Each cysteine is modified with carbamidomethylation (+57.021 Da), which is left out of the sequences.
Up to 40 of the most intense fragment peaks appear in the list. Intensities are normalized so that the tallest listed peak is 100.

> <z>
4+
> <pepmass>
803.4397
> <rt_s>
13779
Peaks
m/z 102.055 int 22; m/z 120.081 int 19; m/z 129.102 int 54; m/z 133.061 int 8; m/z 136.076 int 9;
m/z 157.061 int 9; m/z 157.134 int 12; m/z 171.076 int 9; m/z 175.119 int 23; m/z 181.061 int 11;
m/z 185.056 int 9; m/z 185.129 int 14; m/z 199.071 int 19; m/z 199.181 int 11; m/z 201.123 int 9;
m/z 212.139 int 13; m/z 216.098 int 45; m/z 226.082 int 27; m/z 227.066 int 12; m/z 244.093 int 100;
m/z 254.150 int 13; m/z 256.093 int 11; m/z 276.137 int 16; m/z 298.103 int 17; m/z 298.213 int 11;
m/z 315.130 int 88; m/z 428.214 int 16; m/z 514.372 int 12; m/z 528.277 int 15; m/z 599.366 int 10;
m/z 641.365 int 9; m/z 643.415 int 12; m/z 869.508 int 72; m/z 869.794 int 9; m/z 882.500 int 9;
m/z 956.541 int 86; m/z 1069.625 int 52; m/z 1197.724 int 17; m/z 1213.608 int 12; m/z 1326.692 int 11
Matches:
- NEALIALLREGESLEDLM[+15.9949]KLSPEELLLR (high)
Mods: oxidation on M18
Chemical formula: C140H240N36O47S
Calculated monoisotopic mass: 3209.7217 Da
Share of listed intensity explained: 72%
Cleavages seen: 10 of 27
Ion assignments: b_2+ = 244.093; b_3+ = 315.130; y_8+ = 956.541; y_7+ = 869.508; y_9+ = 1069.625; a_2+ = 216.098; b_2-H2O+ = 226.082; y_1+ = 175.119; imm(E) = 102.055; y_10+ = 1197.724; b_3-NH3+ = 298.103; b_4+ = 428.214; internal-M[+15.9949]K = 276.137; internal-AL = 185.129; y_5+ = 643.415; b_2-NH3+ = 227.066; internal-AL-CO = 157.134; y_4+ = 514.372; internal-ALI = 298.213; y_10++ = 599.366; internal-SL = 201.123

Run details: Derived from Homo sapiens. Peptides were generated by digestion with trypsin. The technique used to fragment the peptides was HCD.